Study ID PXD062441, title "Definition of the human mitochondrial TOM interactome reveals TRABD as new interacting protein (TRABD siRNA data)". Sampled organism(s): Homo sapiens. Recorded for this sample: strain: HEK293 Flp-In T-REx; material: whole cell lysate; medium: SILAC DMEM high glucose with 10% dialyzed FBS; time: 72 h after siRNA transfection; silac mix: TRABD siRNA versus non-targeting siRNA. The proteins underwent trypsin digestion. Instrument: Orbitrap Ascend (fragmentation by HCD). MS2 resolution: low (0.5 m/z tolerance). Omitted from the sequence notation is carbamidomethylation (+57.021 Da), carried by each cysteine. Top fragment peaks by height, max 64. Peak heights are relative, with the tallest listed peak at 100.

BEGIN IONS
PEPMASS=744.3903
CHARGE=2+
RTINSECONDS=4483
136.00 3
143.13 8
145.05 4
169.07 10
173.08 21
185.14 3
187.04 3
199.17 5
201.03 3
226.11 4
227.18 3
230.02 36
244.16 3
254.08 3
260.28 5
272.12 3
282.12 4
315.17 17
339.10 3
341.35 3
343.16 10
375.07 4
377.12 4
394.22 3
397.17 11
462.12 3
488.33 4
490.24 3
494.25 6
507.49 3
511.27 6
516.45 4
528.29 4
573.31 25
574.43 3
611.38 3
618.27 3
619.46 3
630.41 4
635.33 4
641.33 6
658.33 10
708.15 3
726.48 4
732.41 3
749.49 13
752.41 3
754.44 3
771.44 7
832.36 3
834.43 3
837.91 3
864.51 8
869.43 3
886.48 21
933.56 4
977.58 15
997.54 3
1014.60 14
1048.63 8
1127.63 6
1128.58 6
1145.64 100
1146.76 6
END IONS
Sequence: unassigned
Measured neutral mass: 1486.766 Da